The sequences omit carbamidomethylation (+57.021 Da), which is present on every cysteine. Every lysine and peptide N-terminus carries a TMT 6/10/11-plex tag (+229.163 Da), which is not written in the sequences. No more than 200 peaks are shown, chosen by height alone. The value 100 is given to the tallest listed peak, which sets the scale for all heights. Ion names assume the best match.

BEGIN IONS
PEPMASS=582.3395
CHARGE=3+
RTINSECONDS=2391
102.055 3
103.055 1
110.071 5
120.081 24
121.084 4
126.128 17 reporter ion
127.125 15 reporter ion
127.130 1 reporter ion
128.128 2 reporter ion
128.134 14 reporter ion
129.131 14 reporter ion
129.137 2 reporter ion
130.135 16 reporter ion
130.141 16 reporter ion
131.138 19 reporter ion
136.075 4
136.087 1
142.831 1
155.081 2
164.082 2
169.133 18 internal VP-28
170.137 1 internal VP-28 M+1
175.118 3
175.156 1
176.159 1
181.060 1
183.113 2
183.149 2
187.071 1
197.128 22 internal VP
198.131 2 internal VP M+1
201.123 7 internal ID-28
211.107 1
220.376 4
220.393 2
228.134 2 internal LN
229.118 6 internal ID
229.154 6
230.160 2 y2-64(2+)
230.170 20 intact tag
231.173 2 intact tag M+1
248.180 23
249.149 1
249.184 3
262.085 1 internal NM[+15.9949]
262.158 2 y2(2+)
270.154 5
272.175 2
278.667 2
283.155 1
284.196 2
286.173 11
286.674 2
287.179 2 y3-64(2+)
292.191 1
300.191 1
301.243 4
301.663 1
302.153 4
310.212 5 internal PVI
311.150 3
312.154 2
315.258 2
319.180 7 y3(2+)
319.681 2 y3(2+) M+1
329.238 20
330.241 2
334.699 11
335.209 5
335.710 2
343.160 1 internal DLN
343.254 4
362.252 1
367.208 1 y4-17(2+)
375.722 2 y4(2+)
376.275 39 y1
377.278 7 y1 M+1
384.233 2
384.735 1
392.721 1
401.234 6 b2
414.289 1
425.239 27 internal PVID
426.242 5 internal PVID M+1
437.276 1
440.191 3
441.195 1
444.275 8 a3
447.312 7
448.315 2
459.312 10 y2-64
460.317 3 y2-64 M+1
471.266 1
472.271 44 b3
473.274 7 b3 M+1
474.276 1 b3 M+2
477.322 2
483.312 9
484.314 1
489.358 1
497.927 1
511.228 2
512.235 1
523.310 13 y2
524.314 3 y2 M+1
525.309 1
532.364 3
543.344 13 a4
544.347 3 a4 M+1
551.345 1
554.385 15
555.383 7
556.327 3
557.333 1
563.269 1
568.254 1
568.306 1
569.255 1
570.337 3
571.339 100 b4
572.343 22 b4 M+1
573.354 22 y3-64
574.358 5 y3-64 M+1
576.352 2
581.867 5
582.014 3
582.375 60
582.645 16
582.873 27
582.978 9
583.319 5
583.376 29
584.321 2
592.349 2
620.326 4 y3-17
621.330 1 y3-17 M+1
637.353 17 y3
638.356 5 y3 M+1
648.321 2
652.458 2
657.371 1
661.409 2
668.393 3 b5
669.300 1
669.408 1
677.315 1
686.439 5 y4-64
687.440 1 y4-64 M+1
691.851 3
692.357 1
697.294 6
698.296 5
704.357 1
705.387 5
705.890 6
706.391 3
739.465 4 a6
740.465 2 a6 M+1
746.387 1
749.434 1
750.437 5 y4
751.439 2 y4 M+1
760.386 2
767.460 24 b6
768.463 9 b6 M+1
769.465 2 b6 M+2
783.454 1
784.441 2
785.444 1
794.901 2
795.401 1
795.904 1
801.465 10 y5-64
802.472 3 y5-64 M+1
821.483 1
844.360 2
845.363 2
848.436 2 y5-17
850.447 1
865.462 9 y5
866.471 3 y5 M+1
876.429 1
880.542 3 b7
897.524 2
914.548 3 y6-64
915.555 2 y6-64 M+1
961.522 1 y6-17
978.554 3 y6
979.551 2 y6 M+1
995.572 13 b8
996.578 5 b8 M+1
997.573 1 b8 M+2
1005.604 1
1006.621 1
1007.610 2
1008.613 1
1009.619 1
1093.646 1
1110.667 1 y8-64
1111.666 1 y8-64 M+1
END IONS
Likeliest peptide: GNAVPVIDLNM[+15.9949]K (near certain)
Mass error: +0.4 ppm
Bond coverage: 10 of 11
Observed mass: 1743.997 Da
Order not shown by the fragments: G1-N2

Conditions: Taxon: Oceanidesulfovibrio marinus. Recorded for this sample: run type: fraction series; strain: CS1; material: cells. Proteins were subjected to digestion with trypsin. These are HCD spectra acquired on Q Exactive Plus.